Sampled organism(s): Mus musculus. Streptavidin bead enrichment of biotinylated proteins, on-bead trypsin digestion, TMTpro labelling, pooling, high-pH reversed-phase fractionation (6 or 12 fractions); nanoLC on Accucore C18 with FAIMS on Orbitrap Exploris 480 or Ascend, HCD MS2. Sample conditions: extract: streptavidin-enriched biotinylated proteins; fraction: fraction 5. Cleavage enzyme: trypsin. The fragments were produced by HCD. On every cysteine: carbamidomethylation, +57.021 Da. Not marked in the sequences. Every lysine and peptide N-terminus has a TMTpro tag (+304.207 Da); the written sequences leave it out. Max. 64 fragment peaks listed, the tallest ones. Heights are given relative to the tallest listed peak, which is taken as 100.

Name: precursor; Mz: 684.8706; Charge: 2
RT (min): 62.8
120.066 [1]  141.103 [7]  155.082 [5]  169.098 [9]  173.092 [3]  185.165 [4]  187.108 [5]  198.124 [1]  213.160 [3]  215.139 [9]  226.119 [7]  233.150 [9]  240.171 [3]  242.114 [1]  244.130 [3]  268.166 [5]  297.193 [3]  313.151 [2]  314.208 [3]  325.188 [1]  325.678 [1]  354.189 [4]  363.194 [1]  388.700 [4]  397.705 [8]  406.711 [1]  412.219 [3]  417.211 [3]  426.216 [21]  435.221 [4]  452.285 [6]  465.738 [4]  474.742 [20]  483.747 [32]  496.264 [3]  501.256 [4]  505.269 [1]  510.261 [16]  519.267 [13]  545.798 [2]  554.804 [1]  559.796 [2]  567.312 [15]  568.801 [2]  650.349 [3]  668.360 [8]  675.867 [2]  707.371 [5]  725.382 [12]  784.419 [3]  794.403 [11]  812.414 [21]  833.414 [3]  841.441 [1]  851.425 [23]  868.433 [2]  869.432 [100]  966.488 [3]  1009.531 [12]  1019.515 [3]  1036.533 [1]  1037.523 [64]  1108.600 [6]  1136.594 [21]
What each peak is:
y1 +T	120.066
y2 +L	233.150
b1 +F	452.285
b2 +D	567.312
b3 +T	668.360
b4 +G	725.382
b5 +S	812.414
b6 +G	869.432
b7 +P	966.488
b8 +A	1037.523
b9 +V	1136.594
y2-H2O	215.139
y3-H2O	314.208
y9-H2O	784.419
b3-H2O	650.349
b4-H2O	707.371
b5-H2O	794.403
b6-H2O	851.425
b8-H2O	1019.515
a6	841.441
a8	1009.531
a9	1108.600
p-H2O²⁺	675.867
internal-PA-CO	141.103
internal-GP	155.082
internal-PA	169.098
internal-VL-CO	185.165
internal-VL	213.160
internal-GPA	226.119
internal-SGP	242.114
internal-PAV	268.166
internal-SGPA	313.151
internal-GPAV	325.188
Rank 1: FDTGSGPAVLT
P(correct): 99%
Modifications: only the fixed ones; Formula: C55[13C]7H98N12[15N]2O20; Precursor error: +0.7 ppm; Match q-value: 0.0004; Protein match: Agrin (Agrn, A2ASQ1); Neutral mass: 1367.727 Da; Peptide ends: one end was not made by the enzyme; Stretches of unproven order: none